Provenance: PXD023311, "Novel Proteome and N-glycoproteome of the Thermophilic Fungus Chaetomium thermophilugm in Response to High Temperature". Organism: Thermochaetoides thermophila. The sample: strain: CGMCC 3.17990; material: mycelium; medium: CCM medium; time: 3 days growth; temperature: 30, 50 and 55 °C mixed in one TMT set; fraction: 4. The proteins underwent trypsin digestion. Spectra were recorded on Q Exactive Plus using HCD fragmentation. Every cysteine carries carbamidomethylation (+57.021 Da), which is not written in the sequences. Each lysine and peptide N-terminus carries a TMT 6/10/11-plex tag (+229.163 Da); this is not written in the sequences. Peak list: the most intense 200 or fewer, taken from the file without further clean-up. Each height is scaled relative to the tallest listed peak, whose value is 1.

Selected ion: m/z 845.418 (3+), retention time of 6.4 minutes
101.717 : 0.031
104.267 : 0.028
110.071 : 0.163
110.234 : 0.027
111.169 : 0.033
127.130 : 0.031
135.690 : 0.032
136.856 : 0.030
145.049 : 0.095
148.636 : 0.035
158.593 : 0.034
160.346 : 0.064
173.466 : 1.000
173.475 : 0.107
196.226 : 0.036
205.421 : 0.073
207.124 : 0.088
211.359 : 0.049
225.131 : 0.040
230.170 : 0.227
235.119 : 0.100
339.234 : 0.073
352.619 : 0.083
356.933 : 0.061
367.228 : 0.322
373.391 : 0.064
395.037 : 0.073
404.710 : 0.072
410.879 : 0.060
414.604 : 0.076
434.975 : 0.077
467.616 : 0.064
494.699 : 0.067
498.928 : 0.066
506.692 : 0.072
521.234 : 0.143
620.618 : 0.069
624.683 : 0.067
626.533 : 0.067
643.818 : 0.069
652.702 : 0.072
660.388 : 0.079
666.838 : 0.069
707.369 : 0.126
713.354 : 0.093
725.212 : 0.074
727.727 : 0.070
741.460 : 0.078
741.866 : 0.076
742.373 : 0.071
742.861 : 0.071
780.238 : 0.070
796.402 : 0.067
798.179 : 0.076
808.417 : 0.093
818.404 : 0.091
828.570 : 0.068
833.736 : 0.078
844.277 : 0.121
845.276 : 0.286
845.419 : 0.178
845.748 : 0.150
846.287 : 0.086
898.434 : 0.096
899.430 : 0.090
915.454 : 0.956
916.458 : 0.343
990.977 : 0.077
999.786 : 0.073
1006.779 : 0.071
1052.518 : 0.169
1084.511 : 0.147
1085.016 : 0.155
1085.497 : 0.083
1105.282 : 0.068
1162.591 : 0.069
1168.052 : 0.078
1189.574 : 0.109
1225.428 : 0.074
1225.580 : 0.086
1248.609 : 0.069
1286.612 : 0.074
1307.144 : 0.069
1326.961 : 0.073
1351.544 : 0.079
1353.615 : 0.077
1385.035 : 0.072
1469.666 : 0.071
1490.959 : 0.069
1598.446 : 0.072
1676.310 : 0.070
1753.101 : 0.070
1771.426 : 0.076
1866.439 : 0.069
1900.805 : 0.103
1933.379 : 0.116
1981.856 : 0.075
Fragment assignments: 818.40 y7; 915.45 y8 +P; 1052.52 y9 +H; 1189.57 y10 +H; 1286.61 y11 +P; 643.82 y11²⁺; 1084.51 y19²⁺; 367.23 b1 +H; 707.37 b4 +PQD; 808.42 b5 +T; 404.71 b5²⁺; 1248.61 b9; 741.87 b11²⁺ +PH; 898.43 y8-NH3; 339.23 a1; 845.42 prec³⁺; 110.07 imm(H); 230.17 tag ion; 127.13 reporter ion; 742.37 b11²⁺ 13C; 845.75 prec³⁺ 13C; 899.43 y8-NH3 13C; 916.46 y8 13C; 1085.02 y19²⁺ 13C
Sequences that fit:
1) HPQDTPQQSPHHPPQHHGSR (fairly high, 90%)
Monoisotopic mass: 2533.2274 Da | Intensity explained: 38% | Cleavages seen: 8 of 19 | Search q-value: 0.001 | Taxon: Chaetomium thermophilum